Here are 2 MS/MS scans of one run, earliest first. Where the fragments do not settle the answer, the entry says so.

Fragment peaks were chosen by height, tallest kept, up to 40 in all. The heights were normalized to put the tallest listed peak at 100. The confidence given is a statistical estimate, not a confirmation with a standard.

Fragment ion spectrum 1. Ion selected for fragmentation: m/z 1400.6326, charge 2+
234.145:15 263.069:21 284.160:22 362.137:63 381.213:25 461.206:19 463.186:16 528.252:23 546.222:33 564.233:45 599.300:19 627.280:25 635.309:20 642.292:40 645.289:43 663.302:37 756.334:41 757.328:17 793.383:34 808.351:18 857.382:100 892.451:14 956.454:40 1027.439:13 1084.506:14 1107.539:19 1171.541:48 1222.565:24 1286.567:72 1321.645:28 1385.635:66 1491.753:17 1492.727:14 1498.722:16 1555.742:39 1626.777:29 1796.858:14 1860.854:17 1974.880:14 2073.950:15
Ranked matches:
1) TTVM(diox)DVYNSMAGIVDSQVTNNM(ox)FSK 50%
2) TTVMDVYNSM(diox)AGIVDSQVTNNM(ox)FSK 40%
The site of the modification is ambiguous.
Peak annotations for the leading candidate:
| m/z | ion |
|---|---|
| 234.15 | y_2 |
| 381.21 | y_3 |
| 528.25 | y_4 |
| 642.29 | y_5 |
| 756.33 | y_6 |
| 857.38 | y_7 |
| 956.45 | y_8 |
| 1084.51 | y_9 |
| 1171.54 | y_10 |
| 1286.57 | y_11 |
| 1385.64 | y_12 |
| 1498.72 | y_13 |
| 1555.74 | y_14 |
| 1626.78 | y_15 |
| 793.38 | y_7-CH4SO |
| 892.45 | y_8-CH4SO |
| 1107.54 | y_10-CH4SO |
| 1222.57 | y_11-CH4SO |
| 1321.65 | y_12-CH4SO |
| 1491.75 | y_14-CH4SO |
| 284.16 | b_3-H2O |

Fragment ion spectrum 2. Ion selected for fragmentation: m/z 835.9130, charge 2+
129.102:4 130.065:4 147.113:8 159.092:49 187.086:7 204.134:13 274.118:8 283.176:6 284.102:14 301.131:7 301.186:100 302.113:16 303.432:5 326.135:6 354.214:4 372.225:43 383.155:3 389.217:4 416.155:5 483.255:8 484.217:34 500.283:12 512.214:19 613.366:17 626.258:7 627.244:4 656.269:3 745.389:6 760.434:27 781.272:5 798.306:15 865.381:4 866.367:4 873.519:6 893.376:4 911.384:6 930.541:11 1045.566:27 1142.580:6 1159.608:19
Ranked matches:
1) EVDWNN(-nh3)GIFLQAPGK 65%
2) EVDWN(-nh3)NGIFLQAPGK 10%
The site of the modification is ambiguous.
Peak annotations for the leading candidate:
| m/z | ion |
|---|---|
| 147.11 | y_1 |
| 204.13 | y_2 |
| 301.19 | y_3 |
| 372.23 | y_4 |
| 500.28 | y_5 |
| 613.37 | y_6 |
| 760.43 | y_7 |
| 873.52 | y_8 |
| 930.54 | y_9 |
| 798.31 | b_7 |
| 911.38 | b_8 |
| 129.10 | y_1-H2O |
| 283.18 | y_3-H2O |
| 354.21 | y_4-H2O |
| 483.26 | y_5-NH3 |
| 326.14 | b_3-H2O |
| 512.21 | b_4-H2O |
| 626.26 | b_5-H2O |
| 627.24 | b_5-NH3 |
| 781.27 | b_7-NH3 |
| 893.38 | b_8-H2O |
| 274.12 | internal DW-CO |
| 301.13 | internal WN |
| 302.11 | internal DW |
| 389.22 | internal FLQ |
| 416.16 | internal DWN |
| 159.09 | immonium W |

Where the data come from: Cleavage enzyme: trypsin. Fragmentation: HCD.